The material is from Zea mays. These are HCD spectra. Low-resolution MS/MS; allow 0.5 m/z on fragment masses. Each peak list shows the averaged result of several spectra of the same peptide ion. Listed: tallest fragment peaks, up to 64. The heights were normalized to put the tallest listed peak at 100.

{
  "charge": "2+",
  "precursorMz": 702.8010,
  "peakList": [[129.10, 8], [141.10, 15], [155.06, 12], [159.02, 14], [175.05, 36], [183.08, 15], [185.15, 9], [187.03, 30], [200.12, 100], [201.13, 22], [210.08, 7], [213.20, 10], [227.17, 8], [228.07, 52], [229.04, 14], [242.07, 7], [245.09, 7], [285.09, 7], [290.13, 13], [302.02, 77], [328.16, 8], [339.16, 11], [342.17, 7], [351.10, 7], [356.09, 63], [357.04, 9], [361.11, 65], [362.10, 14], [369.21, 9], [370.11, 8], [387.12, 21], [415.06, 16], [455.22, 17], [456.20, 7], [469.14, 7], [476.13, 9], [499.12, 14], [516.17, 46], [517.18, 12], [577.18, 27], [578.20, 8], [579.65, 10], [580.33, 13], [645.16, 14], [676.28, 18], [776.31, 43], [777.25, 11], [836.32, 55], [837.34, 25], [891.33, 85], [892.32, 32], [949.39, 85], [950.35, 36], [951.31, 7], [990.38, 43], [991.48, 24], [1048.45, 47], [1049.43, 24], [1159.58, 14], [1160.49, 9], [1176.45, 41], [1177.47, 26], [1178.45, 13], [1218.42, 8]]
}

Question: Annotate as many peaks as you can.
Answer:
175.05  y1
290.13  y2
516.17  y4
645.16  y5
776.31  y6
891.33  y7
990.38  y8
1218.42  y10
187.03  b2
302.02  b3
415.06  b4
499.12  y4-NH3
285.09  b3-NH3
159.02  a2
387.12  a4
517.18  y4 iso1
777.25  y6 iso1
892.32  y7 iso1
991.48  y8 iso1

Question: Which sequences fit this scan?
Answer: GEDLVDMEPEDR (99%)

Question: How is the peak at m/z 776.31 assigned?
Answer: m/z 776.31, ion y6, the last 6 residues (MEPEDR), charge 1+.

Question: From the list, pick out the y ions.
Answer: y1, y2, y4, y5, y6, y7, y8 and y10.

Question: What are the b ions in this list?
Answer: b2, b3 and b4.